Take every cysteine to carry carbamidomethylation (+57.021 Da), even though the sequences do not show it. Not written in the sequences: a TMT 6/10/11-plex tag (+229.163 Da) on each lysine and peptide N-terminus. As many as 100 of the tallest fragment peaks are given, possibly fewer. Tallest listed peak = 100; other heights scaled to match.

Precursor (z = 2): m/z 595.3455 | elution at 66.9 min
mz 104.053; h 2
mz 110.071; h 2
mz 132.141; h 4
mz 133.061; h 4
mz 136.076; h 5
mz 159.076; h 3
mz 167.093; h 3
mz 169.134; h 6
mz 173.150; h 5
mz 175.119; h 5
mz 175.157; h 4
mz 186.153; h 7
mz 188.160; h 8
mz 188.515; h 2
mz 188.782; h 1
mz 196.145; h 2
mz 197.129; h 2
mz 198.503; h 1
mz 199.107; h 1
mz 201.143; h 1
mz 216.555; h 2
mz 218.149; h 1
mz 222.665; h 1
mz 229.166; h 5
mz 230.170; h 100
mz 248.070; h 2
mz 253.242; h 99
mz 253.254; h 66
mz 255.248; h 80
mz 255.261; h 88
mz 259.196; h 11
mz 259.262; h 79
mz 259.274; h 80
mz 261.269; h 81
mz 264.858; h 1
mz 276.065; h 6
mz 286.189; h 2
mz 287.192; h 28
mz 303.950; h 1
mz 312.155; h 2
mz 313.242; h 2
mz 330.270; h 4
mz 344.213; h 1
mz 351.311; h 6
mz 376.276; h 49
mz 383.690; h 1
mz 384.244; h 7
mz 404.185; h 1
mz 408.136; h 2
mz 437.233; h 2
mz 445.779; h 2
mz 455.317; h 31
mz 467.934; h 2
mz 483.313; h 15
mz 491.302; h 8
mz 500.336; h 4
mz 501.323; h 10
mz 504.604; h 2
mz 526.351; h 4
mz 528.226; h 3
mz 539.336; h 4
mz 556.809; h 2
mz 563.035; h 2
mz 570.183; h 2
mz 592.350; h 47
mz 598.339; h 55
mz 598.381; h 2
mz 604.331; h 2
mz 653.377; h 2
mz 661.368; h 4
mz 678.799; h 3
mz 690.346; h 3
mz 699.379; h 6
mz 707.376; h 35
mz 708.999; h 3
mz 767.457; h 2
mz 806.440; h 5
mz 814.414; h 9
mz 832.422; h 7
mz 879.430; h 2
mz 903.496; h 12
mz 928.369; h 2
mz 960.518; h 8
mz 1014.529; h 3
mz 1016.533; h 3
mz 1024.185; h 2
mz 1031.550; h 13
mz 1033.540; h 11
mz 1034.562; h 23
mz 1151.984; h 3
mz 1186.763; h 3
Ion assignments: 230.170 (cleaved tag), 598.339 (b4), 376.276 (y1), 592.350 (y3), 707.376 (y4), 455.317 (a3), 287.192 (b1), 483.313 (b3), 903.496 (y6), 259.196 (a1), 814.414 (b6), 491.302 (y2), 384.244 (b2), 806.440 (y5), 690.346 (y4-NH3), 528.226 (PVN[+0.9840]TD internal), 312.155 (PVN[+0.9840] internal)
First choice: GPVN[+0.9840]TDK
Assignment confidence: 0.99
Other candidates: none found
Mods: deamidation on N4; Elemental formula: C46[13C]8H90N10[15N]2O17; Monoisotopic mass: 1188.6756 Da; Intensity explained: 34%; Protein match: ATP synthase subunit beta (MGAL_10B034457, A0A8B6H7T7); Species: Mytilus galloprovincialis; Order not fixed by the main ion series: none

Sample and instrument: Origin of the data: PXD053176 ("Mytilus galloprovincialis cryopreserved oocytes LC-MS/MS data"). The sample originates from Mytilus galloprovincialis. Sample conditions: material: oocytes; multiplexed conditions: seawater control, DMSO 1.5 M, ethylene glycol 1.5 M, each cryoprotectant with flash freezing or monitored slow freezing; fraction: 2. The digest was prepared with trypsin. Mass spectrometer used: LTQ Orbitrap Elite.